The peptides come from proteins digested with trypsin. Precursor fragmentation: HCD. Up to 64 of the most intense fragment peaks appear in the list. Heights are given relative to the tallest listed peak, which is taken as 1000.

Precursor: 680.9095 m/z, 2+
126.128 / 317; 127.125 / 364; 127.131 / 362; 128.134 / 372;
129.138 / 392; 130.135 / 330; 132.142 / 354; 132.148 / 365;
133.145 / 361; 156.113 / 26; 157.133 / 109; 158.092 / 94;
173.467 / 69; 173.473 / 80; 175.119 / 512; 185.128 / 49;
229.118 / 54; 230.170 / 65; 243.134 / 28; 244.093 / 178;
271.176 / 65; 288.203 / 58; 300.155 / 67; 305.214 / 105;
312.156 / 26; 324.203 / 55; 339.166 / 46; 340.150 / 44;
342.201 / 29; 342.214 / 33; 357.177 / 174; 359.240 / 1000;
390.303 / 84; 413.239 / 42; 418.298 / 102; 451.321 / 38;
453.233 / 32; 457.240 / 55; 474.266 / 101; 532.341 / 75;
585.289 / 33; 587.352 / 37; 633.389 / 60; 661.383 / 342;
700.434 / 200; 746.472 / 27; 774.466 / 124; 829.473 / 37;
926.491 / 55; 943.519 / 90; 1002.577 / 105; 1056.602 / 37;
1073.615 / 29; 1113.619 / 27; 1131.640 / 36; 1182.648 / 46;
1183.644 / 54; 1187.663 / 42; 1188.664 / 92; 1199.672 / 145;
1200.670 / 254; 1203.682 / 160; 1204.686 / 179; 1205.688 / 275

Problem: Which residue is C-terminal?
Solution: Arginine, i.e. R.

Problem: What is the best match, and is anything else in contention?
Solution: (+304.21)-LNELLDAIR [99%]

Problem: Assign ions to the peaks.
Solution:
359.240,y3
175.119,y1
661.383,b3
700.434,y6
357.177,int. NEL
774.466,b4
1002.577,b6
305.214,tag ion
418.298,b1
474.266,y4
158.092,y1-NH3
943.519,y8
390.303,a1
532.341,b2
300.155,int. LDA
271.176,y2-NH3
633.389,a3
288.203,y2
926.491,y8-NH3
457.240,y4-NH3
339.166,int. NEL-H2O
413.239,int. LLDA
829.473,y7
587.352,y5
342.214,y3-NH3
342.201,int. LLD
1073.615,b7
746.472,a4

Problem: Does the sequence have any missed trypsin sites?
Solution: No, none.

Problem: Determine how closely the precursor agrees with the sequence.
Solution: With a calculated m/z of 680.9087, the error comes to +1.2 ppm.